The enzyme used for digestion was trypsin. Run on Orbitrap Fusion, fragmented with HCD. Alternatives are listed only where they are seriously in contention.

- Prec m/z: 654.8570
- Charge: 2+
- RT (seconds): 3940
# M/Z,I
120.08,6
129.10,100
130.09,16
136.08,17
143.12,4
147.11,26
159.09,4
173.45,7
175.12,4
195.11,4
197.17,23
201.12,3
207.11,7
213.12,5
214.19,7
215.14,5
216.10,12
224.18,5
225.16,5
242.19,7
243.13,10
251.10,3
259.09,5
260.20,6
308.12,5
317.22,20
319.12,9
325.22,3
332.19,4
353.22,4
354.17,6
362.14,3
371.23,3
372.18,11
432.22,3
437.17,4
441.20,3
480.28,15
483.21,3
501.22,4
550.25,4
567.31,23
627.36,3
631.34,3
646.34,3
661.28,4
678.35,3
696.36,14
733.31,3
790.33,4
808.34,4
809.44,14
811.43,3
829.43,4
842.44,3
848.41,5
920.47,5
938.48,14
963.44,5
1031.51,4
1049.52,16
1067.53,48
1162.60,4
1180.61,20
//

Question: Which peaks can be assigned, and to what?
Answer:
147.11: y1 +K
260.20: y2 +I
317.22: y3 +G
480.28: y4 +Y
567.31: y5 +S
696.36: y6 +E
809.44: y7 +L
938.48: y8 +E
1067.53: y9 +E
1180.61: y10 +I
242.19: b2 +KI
371.23: b3 +E
829.43: b7
1049.52: b9 +YG
1162.60: b10 +I
129.10: y1-H2O
130.09: y1-NH3
678.35: y6-H2O
920.47: y8-H2O
224.18: b2-H2O
225.16: b2-NH3
353.22: b3-H2O
811.43: b7-H2O
1031.51: b9-H2O
214.19: a2
646.34: precursor-NH3++
215.14: internal IE-CO
243.13: internal IE
251.10: internal SY
259.09: internal EE
308.12: internal SYG
354.17: internal IEE-H2O
372.18: internal IEE
437.17: internal ESYG
501.22: internal EELE
136.08: imm Y

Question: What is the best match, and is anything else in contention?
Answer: KIEELESYGIK
Conf.: 99%